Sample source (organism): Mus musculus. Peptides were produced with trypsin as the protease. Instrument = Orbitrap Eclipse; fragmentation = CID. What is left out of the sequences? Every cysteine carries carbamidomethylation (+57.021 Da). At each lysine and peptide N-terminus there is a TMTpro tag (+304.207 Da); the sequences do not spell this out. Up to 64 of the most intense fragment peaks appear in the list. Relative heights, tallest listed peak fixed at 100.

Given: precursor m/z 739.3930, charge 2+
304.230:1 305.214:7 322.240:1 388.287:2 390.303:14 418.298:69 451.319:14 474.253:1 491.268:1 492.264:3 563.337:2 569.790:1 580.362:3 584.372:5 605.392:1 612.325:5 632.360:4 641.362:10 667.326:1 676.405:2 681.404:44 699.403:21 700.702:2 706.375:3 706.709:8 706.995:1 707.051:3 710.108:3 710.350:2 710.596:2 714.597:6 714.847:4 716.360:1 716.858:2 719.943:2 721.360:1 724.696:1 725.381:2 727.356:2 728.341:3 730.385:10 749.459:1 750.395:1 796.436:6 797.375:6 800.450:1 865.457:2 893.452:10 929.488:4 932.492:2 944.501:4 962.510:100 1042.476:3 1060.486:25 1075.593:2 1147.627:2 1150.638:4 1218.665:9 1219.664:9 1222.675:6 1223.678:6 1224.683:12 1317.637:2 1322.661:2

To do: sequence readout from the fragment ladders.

The precursor sits at m/z 739.3930 with charge 2+, so the neutral mass is 1476.771 Da.

y series (read from the C-terminus; start 19.018, water plus a proton):
y1 451.319: +432.301 = K(+304.21)
y2 580.362: +129.043 = E
y3 681.404: +101.042 = T
y4 796.436: +115.032 = D
y? 1060.486: +264.050 = residues not identified by this step
Between the last y ion and the whole peptide (MH+): 417.29 = L/I with the terminal +304.21

b ladder, starting at 1.007 for a proton, read from the N-terminus:
b1 418.298: +417.291 = L/I with the terminal +304.21
b? 797.375: +379.077 = residues not identified by this step
How far from the last b ion to MH+ minus water? 662.39 = residues not identified by this step

Reading, N- to C-terminus: L[264.050 Da]DTEK (unresolved stretches are given as masses). Read L as L or I.

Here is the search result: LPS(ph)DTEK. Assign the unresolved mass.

264.050 = PS(ph) (calculated 264.051)
The peptide's calculated mass is 1476.772 Da.

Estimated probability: 99%
Peak annotations: 962.510 = y6-H3PO4 | 418.298 = b1 | 681.404 = y3 | 1060.486 = y6 | 699.403 = b4-H3PO4 | 451.319 = y1 | 390.303 = a1 | 730.385 = p-H2O++ | 305.214 = intact tag | 796.436 = y4 | 797.375 = b4 | 584.372 = b3-H3PO4 | 929.488 = b6-H3PO4 | 580.362 = y2 | 1042.476 = y6-H2O | 865.457 = y5-H3PO4 | 563.337 = y2-NH3 | 800.450 = b5-H3PO4